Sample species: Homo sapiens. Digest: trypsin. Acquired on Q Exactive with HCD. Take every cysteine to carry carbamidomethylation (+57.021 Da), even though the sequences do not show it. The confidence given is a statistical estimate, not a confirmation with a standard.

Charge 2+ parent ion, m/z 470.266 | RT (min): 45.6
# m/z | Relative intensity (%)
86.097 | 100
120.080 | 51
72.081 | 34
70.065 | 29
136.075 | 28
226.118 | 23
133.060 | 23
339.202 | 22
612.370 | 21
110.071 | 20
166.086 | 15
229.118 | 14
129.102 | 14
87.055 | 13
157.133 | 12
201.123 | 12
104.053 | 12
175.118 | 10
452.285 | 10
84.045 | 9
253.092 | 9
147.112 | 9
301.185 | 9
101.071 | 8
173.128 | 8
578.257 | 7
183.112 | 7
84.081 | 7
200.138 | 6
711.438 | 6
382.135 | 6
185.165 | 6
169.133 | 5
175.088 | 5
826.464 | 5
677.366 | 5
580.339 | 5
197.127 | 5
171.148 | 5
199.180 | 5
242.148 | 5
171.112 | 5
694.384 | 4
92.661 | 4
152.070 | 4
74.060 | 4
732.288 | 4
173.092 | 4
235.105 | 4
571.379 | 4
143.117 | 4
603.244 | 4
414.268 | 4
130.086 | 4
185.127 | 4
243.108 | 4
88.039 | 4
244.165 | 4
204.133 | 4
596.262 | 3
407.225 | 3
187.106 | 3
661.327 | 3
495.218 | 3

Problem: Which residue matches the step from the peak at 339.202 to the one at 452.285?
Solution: The residue mass of leucine or isoleucine (L/I) is 113.084, which matches the gap of 113.083.

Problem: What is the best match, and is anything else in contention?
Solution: PQLLQNIN
Assignment confidence: very strong

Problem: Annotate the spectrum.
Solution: y1+ at 133.060; b2+ at 226.118; b3+ at 339.202; b4+ at 452.285; b5+ at 580.339; b6+ at 694.384; y2-NH3+ at 229.118; imm. P at 70.065; imm. Q-NH3 at 84.045; imm. L/I at 86.097; imm. N at 87.055; imm. Q at 101.071

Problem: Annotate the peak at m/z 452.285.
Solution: The peak at m/z 452.285 comes from b4+, that is, the first 4 residues (PQLL), charge 1+.

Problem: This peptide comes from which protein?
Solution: Cornulin (CRNN, Q9UBG3), residues 2 to 9.

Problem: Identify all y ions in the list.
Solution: y1.

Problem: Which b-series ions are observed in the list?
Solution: b2, b3, b4, b5 and b6.